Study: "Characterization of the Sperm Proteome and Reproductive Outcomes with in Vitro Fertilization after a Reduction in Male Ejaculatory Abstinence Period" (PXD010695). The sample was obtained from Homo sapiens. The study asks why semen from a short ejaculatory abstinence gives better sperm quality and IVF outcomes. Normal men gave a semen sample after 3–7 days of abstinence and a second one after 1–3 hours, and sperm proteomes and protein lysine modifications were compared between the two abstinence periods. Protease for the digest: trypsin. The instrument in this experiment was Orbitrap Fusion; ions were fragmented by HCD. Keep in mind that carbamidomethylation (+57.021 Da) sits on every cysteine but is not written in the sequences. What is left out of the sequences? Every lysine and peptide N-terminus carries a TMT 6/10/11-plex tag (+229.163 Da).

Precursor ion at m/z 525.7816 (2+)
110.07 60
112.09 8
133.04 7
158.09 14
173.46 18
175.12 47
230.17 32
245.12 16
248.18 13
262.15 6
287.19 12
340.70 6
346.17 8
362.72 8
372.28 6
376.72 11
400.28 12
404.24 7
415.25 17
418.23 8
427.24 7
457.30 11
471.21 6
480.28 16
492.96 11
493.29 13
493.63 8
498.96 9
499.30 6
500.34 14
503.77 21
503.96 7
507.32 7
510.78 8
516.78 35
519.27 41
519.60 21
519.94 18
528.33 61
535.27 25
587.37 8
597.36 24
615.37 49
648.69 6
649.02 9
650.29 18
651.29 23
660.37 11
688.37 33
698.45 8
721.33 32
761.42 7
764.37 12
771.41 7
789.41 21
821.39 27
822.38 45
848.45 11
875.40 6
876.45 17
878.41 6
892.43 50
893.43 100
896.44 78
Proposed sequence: GLGACTSR
P(correct): 99%
Mods: only the fixed ones
Molecular formula: C39[13C]4H76N13[15N]O14S
Precursor error: -0.4 ppm
Bond coverage: 7 of 7
Protein match: NIF3-like protein 1 (NIF3L1, Q9GZT8)
Position in protein: 144-151
Species: Homo sapiens
Order not shown by the fragments: none
Explained peaks:
112.09 → imm R-NH3
133.04 → imm C(cam)
158.09 → y1-NH3
175.12 → y1
230.17 → tag ion
245.12 → y2-NH3
262.15 → y2
287.19 → b1
346.17 → y3-NH3
372.28 → a2
400.28 → b2
457.30 → b3
500.34 → a4
516.78 → prec-H2O²⁺
528.33 → b4
651.29 → y6
660.37 → a5
688.37 → b5
761.42 → a6
764.37 → y7
771.41 → b6-H2O
789.41 → b6
848.45 → a7
876.45 → b7